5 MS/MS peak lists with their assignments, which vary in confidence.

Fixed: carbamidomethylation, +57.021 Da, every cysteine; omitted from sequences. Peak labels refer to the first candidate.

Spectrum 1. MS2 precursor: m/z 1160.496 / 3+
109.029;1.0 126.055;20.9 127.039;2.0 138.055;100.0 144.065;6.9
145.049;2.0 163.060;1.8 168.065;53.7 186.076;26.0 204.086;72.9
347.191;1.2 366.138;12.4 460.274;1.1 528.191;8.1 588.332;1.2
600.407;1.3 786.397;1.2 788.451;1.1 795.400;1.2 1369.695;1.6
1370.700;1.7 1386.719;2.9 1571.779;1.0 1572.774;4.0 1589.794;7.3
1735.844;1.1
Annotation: [(347.191, "y3"), (460.274, "y4"), (588.332, "y5"), (788.451, "y7"), (138.055, "HexNAc fragment"), (144.065, "HexNAc fragment"), (168.065, "HexNAc-2H2O"), (186.076, "HexNAc-H2O"), (204.086, "HexNAc"), (366.138, "HexHexNAc"), (528.191, "Hex2HexNAc"), (795.400, "Y1 2+"), (1386.719, "Y0"), (1589.794, "Y1"), (1735.844, "Y1+Fuc")]
Best hit: QELN[Glycan:HexNAc4Hex7Fuc1]NSLQLAEK
Certainty: 90%
PTMs: an N-glycan of composition HexNAc4Hex7Fuc1 on N4
Formula: C138H231N21O81
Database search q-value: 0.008
Protein match: Clusterin (CLU, Q29482)
Taxon: Equus caballus
Observed mass: 3478.466 Da

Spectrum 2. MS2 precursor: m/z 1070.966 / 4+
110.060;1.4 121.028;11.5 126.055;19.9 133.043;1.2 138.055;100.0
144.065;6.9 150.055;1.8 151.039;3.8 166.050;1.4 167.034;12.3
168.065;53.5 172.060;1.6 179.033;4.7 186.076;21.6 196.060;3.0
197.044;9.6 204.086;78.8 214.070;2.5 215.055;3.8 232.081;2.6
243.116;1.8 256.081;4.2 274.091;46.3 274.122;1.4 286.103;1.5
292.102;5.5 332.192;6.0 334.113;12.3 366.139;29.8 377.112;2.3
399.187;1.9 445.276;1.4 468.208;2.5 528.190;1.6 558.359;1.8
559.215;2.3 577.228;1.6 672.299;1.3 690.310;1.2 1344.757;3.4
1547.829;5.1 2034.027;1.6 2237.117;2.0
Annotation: -
Best hit: unidentified
Observed mass: 4279.835 Da

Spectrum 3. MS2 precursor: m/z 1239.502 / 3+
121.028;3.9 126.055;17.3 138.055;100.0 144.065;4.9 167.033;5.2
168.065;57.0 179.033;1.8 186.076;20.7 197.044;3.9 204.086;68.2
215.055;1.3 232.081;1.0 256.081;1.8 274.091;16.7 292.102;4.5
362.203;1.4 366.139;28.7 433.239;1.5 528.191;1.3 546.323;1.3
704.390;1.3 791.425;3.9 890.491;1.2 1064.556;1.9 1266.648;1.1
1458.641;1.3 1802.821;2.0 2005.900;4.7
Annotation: [(362.203, "y3"), (433.239, "y4"), (546.323, "y5"), (704.390, "y7"), (791.425, "y8"), (890.491, "y9"), (1064.556, "y11"), (1266.648, "y13"), (138.055, "HexNAc fragment"), (144.065, "HexNAc fragment"), (168.065, "HexNAc-2H2O"), (186.076, "HexNAc-H2O"), (204.086, "HexNAc"), (274.091, "NeuAc-H2O"), (292.102, "NeuAc"), (366.139, "HexHexNAc"), (528.191, "Hex2HexNAc"), (1802.821, "Y0"), (2005.900, "Y1")]
Best hit: DFN[Glycan:HexNAc4Hex5NeuAc1]CTTSSVSSALANTK
Certainty: 90%
PTMs: an N-glycan of composition HexNAc4Hex5NeuAc1 on N3
Formula: C146H238N26O83S
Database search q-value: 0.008
Protein match: Histidine-rich glycoprotein (hrg, A0A915VF08)
Taxon: Equus caballus
Observed mass: 3715.484 Da

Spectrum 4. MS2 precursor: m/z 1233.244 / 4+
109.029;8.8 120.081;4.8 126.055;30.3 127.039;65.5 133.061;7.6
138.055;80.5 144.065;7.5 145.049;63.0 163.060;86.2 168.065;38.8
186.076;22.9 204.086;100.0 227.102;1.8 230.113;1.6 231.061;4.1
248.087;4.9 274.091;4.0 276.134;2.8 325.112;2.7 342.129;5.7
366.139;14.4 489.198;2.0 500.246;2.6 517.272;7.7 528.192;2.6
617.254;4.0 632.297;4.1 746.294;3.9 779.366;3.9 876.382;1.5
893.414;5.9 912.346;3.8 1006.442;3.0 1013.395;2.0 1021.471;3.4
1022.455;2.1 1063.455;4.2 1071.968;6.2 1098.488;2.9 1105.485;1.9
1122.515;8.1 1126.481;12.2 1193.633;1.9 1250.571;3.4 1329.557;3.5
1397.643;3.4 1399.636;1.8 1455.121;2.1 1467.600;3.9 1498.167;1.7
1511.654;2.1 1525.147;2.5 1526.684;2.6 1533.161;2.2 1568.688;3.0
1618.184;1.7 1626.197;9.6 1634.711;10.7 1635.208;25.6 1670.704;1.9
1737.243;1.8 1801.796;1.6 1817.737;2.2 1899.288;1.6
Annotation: [(133.061, "y1"), (248.087, "y2"), (517.272, "y4"), (632.297, "y5"), (779.366, "y6"), (893.414, "y7"), (1021.471, "y8"), (1122.515, "y9"), (1250.571, "y10"), (1397.643, "y11"), (1526.684, "y12"), (1801.796, "y14"), (1071.968, "y17 2+"), (231.061, "y2-NH3"), (500.246, "y4-NH3"), (876.382, "y7-NH3"), (1105.485, "y9-NH3"), (1063.455, "y17-NH3 2+"), (138.055, "HexNAc fragment"), (144.065, "HexNAc fragment"), (168.065, "HexNAc-2H2O"), (186.076, "HexNAc-H2O"), (204.086, "HexNAc"), (366.139, "HexHexNAc"), (528.192, "Hex2HexNAc"), (1022.455, "Y0 3+"), (1533.161, "Y0 2+"), (1634.711, "Y1 2+"), (227.102, "int(PE)"), (230.113, "int(QT)"), (276.134, "int(FQ)"), (342.129, "int(PED)"), (489.198, "int(PEDF)"), (617.254, "int(PEDFQ)"), (746.294, "int(PEDFQE)"), (120.081, "Imm-F"), (1635.208, "Y1 2+ isotope")]
Best hit: YRCN[Glycan:HexNAc2Hex9]DTIPEDFQEFQTQNFDRLDN
Certainty: 90%
PTMs: an N-glycan of composition HexNAc2Hex9 on N4
Formula: C201H305N39O102S
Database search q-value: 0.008
Protein match: Thrombospondin-4 (THBS4, F7E0P3)
Taxon: Equus caballus
Observed mass: 4928.947 Da

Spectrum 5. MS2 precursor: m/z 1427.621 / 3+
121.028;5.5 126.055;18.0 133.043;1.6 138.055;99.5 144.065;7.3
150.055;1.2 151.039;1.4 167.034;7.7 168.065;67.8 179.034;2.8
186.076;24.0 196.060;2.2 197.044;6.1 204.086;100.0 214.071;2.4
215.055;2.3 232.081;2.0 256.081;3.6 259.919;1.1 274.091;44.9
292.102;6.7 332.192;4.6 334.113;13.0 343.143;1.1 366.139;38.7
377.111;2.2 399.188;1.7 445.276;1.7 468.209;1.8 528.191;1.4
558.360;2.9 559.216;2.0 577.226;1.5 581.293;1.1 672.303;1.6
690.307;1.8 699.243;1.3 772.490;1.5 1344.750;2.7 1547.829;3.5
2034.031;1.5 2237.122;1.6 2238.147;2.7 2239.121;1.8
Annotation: -
Best hit: not identified
Observed mass: 4279.841 Da

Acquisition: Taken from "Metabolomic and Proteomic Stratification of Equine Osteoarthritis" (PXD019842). The sample analysed here came from Equus caballus. Proteolysis: trypsin. The mass spectrometer used for acquisition was Q Exactive.